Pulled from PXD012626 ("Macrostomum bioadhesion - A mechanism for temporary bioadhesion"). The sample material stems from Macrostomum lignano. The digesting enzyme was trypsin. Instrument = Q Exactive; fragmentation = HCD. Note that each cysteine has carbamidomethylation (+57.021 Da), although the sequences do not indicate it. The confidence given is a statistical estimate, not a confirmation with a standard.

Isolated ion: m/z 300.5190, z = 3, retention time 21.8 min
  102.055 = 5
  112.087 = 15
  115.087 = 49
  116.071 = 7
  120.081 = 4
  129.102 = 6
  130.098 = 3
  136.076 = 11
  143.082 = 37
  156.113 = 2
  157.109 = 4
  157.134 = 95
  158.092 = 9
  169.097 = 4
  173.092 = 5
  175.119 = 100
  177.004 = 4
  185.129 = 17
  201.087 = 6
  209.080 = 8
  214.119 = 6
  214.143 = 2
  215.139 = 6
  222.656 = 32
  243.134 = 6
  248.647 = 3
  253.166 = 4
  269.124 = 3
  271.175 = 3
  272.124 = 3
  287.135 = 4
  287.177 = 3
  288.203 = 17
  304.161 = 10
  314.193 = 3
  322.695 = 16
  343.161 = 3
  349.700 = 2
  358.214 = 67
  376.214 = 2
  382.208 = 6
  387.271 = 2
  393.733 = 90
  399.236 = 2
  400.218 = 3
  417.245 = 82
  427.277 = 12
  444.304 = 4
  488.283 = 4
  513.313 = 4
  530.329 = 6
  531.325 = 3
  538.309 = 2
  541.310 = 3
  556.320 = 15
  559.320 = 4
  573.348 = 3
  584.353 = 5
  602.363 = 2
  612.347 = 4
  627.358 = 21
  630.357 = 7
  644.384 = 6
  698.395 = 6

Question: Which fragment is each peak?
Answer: 175.12 y1, 157.13 a2, 393.73 y7++, 358.21 y6++, 115.09 int. AA-CO, 143.08 int. AA, 222.66 y3++, 627.36 y5-NH3, 185.13 b2, 322.70 y5++, 112.09 R-NH3 immonium, 556.32 y4-NH3, 427.28 y3-NH3, 158.09 y1-NH3, 201.09 int. AE, 214.12 int. AAA, 698.40 y6-NH3, 644.38 y5, 243.13 int. EL, 215.14 int. EL-CO, 173.09 int. AE-CO, 102.06 E immonium, 444.30 y3, 157.11 y1-H2O, 272.12 int. AAE, 573.35 y4, 314.19 y2-NH3, 287.18 y4++, 343.16 int. AAAE, 399.24 int. ELR, 214.14 y3-NH3++, 349.70 y6-NH3++

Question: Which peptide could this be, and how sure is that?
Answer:
- LAAAELRR, 0.98

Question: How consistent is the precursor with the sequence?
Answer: The deviation from the calculated m/z of 300.5189 is +0.4 ppm.

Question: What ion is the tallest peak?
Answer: Peak at m/z 175.119, assigned y1: the last residue (R), charge 1+.